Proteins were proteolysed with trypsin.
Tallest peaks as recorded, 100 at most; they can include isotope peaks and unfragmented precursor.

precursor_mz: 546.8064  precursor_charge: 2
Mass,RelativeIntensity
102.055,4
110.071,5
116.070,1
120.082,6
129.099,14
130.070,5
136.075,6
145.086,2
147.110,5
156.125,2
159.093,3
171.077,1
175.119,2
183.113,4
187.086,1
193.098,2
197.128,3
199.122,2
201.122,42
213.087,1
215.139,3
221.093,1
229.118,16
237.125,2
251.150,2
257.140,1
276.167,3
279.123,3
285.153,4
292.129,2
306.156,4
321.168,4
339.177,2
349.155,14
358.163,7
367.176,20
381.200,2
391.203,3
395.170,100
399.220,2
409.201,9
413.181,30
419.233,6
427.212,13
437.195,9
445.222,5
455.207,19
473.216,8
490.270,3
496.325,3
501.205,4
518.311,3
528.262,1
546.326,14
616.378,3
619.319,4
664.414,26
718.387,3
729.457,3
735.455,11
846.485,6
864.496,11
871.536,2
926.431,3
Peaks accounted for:
147.11: y(1)
496.33: y(4)
664.41: y(6)
735.46: y(7)
864.50: y(8)
229.12: b(2)
358.16: b(3)
846.49: y(8)-H2O
201.12: a(2)
306.16: internal-PAH
518.31: internal-PAHIV
102.06: immonium E
110.07: immonium H
Rank 1: DLEAPAHIVK
Posterior probability: 0.85
Lower-ranked matches: something unlisted, 0.15
Modifications: none
Monoisotopic mass: 1091.5975 Da
Precursor error: +0.7 ppm
Intensity explained: 29%
Bond coverage: 5 of 9
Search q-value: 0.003
Measured neutral mass: 1091.598 Da
Cleavage: one end was not made by the enzyme